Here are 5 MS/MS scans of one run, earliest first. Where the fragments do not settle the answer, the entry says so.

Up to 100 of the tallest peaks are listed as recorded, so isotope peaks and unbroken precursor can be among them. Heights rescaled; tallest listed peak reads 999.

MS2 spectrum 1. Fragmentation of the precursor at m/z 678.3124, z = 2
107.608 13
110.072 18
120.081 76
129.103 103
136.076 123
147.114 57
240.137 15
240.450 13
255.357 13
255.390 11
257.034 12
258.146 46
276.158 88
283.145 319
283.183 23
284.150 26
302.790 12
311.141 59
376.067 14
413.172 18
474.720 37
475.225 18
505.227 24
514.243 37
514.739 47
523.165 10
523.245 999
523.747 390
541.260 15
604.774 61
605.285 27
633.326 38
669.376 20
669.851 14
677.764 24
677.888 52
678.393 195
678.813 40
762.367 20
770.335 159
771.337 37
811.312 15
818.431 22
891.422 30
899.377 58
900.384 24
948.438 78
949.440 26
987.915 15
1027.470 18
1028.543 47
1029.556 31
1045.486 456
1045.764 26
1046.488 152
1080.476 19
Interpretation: FYPGEEKNDEK (near certain)
Modifications: none | Backbone bonds with an ion: 9 of 10 | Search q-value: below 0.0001
Fragment ions: y1 +K at 147.114, y2 +E at 276.158, y4 +ND at 505.227, y5 +K at 633.326, y6 +E at 762.367, y7 +E at 891.422, y8 +G at 948.438, y8²⁺ at 474.720, y9 +P at 1045.486, y9²⁺ at 523.245, y10²⁺ +Y at 604.774, b2 +FY at 311.141, b9 at 1080.476, y1-H2O at 129.103, y2-H2O at 258.146, y9-H2O at 1027.470, y9-H2O²⁺ at 514.243, y9-NH3²⁺ at 514.739, a2 at 283.145, PGEE internal at 413.172, imm(F) at 120.081, imm(Y) at 136.076, a2+i at 284.150, y8²⁺+i at 475.225, y9²⁺+i at 523.747, y8+i at 949.440, y9+i at 1046.488

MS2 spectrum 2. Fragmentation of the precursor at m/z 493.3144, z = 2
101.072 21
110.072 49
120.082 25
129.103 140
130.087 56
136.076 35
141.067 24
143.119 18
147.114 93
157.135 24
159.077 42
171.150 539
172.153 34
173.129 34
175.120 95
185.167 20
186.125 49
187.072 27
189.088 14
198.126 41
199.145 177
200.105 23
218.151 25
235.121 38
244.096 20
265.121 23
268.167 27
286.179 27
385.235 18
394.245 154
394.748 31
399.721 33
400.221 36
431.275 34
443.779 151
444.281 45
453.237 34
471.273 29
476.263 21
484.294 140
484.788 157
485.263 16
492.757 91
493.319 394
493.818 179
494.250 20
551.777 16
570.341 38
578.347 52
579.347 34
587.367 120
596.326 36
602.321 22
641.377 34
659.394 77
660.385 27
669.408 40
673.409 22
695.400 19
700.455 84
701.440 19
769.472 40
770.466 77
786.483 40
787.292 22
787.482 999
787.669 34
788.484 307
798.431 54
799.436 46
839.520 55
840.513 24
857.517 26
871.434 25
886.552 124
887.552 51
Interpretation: VVSINRVAK (near certain)
Modifications: none | Backbone bonds with an ion: 7 of 8 | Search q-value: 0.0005
Fragment ions: y1 +K at 147.114, y2 +A at 218.151, y5 +NRV at 587.367, y6 +I at 700.455, y7 +S at 787.482, y7²⁺ at 394.245, y8 +V at 886.552, y8²⁺ at 443.779, b2 +VV at 199.145, b3 +S at 286.179, b6 +INR at 669.408, b8 +VA at 839.520, y1-H2O at 129.103, y1-NH3 at 130.087, y5-NH3 at 570.341, y7-H2O at 769.472, y7-H2O²⁺ at 385.235, b3-H2O at 268.167, a2 at 171.150, SINR internal at 471.273, a2+i at 172.153, y7²⁺+i at 394.748, y8²⁺+i at 444.281, y7+i at 788.484, y8+i at 887.552

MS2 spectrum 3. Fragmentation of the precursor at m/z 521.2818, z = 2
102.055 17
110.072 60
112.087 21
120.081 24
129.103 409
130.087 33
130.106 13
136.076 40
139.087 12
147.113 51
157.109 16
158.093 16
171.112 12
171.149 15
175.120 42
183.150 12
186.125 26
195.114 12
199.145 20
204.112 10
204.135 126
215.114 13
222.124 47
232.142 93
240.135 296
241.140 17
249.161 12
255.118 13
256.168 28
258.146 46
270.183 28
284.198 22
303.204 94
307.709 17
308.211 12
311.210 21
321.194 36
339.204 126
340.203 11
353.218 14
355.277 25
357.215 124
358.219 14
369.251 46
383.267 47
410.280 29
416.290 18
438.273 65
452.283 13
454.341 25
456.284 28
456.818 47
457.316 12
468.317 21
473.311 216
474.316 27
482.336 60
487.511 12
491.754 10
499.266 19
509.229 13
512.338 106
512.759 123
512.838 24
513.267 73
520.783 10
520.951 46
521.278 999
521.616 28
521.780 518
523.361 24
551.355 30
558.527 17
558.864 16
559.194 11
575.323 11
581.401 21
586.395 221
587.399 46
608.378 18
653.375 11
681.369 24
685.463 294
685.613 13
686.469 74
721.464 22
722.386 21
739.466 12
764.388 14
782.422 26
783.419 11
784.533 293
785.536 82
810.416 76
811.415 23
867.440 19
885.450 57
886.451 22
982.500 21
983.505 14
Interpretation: RYFTLEGR (very likely)
Modifications: none | Backbone bonds with an ion: 6 of 7 | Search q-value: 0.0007
Fragment ions: y1 +R at 175.120, y2 +G at 232.142, y5 +TLE at 575.323, y6 +F at 722.386, y7 +Y at 885.450, b5 at 681.369, b6 +E at 810.416, b7 +G at 867.440, y1-H2O at 157.109, y1-NH3 at 158.093, y2-NH3 at 215.114, a6 at 782.422, precursor²⁺ at 521.278, imm(E) at 102.055, imm(R-NH3) at 112.087, imm(F) at 120.081, imm(Y) at 136.076, precursor²⁺+i at 521.780, a6+i at 783.419, b6+i at 811.415, y7+i at 886.451
Further peaks fit a co-eluting peptide: EKVVIGLVGK [z=2] - y1 at 147.113, y2 at 204.135, b2 at 258.146, y3 at 303.204, b3 at 357.215, y4 at 416.290, b4 at 456.284, y5 at 473.311, y6 at 586.395, y7 at 685.463, y8 at 784.533

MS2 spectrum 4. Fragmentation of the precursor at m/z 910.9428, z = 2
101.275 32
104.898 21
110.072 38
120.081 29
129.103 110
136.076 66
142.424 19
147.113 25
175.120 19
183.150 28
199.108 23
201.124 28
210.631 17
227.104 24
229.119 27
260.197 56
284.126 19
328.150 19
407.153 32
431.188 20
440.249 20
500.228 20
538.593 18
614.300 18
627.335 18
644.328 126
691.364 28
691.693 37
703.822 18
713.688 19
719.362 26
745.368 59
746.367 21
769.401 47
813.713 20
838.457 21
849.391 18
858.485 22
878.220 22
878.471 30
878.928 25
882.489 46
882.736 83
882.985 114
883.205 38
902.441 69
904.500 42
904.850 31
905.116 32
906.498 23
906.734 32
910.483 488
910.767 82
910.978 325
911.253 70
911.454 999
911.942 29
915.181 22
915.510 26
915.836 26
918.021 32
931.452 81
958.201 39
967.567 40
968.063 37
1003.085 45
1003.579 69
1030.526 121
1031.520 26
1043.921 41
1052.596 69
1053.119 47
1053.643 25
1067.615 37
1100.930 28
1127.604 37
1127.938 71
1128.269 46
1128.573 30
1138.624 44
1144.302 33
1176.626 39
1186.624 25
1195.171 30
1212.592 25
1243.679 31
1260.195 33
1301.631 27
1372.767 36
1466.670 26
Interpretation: EVYGADGVVWTPEAEAK (near certain)
Modifications: none | Backbone bonds with an ion: 8 of 16 | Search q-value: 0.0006
Fragment ions: y1 +K at 147.113, y6 at 644.328, y7 +T at 745.368, y8 +W at 931.452, y9 +V at 1030.526, y11 +GV at 1186.624, y12 +D at 1301.631, b2 +EV at 229.119, y1-H2O at 129.103, b4-H2O at 431.188, a2 at 201.124, precursor-NH3²⁺ at 902.441, TPE internal at 328.150, imm(Y) at 136.076, y7+i at 746.367, y9+i at 1031.520

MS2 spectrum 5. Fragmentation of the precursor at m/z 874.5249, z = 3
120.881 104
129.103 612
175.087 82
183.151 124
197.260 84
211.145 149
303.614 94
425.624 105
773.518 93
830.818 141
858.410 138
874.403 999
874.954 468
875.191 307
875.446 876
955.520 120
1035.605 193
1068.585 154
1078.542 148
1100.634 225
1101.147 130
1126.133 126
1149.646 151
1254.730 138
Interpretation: LPLVEATAQEKETIKNVLASLKLI (toss-up)
Fragment ions: y19²⁺ at 1035.605, y21²⁺ +VE at 1149.646, y23²⁺ +PL at 1254.730, b2 +LP at 211.145, b20²⁺ at 1068.585, a2 at 183.151

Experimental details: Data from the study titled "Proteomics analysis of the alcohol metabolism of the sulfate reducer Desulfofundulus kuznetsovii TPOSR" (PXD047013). The sample originates from Desulfofundulus sp. TPOSR. Sample conditions: strain: TPOSR (DSM 110707); genome: GCF_011393055.1; material: cells; treatment: lactate (20 mM) as electron donor; time: mid-exponential phase. Enzymatic digestion was performed using trypsin. Data were collected with HCD fragmentation on Orbitrap Exploris 480.